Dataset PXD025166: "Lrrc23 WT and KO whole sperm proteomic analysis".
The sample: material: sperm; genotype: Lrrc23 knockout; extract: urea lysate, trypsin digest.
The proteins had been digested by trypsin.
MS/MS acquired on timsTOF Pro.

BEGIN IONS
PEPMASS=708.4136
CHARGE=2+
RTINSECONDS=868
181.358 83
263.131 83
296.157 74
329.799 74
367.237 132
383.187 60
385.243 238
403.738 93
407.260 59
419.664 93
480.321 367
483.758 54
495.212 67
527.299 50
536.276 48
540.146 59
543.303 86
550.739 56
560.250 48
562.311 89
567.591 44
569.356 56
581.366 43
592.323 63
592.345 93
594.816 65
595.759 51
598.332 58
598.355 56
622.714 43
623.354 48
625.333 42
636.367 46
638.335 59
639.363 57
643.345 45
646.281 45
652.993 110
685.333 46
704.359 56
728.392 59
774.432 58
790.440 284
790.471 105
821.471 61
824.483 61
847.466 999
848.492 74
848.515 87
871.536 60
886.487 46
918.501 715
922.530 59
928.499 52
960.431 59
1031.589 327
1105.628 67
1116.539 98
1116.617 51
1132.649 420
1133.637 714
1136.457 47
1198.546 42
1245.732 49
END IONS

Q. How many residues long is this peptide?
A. The peptide has 13 residues.

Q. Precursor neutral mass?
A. (m/z − 1.00728) × 2 = 1414.813 Da.

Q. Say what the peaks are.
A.
mz,ion
407.260,y3 +IFK
592.345,y5 +NA
790.440,y7 +PT
847.466,y8 +G
918.501,y9 +A
1031.589,y10 +L
1132.649,y11 +T
1245.732,y12 +I
623.354,y12^2
385.243,b3 +(+57.02)-IIT
569.356,b5 +LA
824.483,b8 +GPT
367.237,b3-H2O
480.321,b4-H2O
1105.628,b11-NH3

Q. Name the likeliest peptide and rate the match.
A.
- (+57.02)-IITLAGPTNAIFK [high]